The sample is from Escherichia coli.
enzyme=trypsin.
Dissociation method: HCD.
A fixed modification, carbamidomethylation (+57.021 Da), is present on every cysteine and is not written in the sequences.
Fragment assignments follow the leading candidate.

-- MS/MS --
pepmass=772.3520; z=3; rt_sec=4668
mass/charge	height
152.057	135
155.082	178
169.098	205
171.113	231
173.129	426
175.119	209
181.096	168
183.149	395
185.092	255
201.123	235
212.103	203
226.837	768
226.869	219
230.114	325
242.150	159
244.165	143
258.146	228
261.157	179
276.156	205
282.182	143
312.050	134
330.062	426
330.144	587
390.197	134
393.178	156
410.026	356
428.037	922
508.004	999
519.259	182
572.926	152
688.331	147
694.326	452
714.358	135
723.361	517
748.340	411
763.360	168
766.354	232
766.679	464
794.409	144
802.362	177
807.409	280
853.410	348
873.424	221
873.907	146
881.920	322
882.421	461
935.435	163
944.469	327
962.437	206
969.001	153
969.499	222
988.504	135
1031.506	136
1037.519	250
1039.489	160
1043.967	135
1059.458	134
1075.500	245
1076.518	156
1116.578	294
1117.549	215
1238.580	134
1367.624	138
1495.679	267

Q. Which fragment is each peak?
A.
- 212.103: b(2)-H2O
- 230.114: b(2)
- 242.150: internal IGA
- 258.146: y(2)-H2O
- 276.156: y(2)
- 393.178: b(3)
- 694.326: y(6)
- 748.340: y(13)^2
- 766.679: parent-NH3^3
- 802.362: b(7)-H2O
- 807.409: y(7)
- 853.410: y(15)^2
- 881.920: y(16)^2
- 882.421: y(16)^2 13C
- 944.469: y(8)
- 1059.458: b(10)-H2O
- 1238.580: y(10)
- 1367.624: y(11)
- 1495.679: y(13)

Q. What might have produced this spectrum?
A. QTYCGPIGAEYMHITSTEEK
Confidence in the match: 99%

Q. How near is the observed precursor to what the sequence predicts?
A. The computed m/z is 772.3488; the error is therefore +4.1 ppm.

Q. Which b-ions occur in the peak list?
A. b2 and b3.

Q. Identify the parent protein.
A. 2-oxoglutarate dehydrogenase E1 component (sucA, P0AFG5), residues 162 to 181.